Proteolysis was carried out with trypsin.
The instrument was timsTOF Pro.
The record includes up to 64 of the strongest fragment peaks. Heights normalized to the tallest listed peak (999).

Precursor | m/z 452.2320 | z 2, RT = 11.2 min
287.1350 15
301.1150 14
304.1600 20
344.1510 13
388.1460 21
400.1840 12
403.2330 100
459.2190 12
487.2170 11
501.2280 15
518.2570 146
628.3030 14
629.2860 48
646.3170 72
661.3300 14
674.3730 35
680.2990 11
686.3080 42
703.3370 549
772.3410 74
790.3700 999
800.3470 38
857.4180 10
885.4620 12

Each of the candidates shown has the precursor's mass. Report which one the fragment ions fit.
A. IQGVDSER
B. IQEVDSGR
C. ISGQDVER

C, that is, ISGQDVER. For the b and y ions, the match counts are 2 for A, 1 for B and 7 for C.

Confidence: confident
Annotated peaks: y2-NH3 at 287.1350; internal GQD at 301.1150; y2 at 304.1600; internal SGQD at 388.1460; internal GQDV at 400.1840; y3 at 403.2330; b5 at 501.2280; y4 at 518.2570; y5-H2O at 628.3030; y5-NH3 at 629.2860; y5 at 646.3170; y6-NH3 at 686.3080; y6 at 703.3370; y7 at 790.3700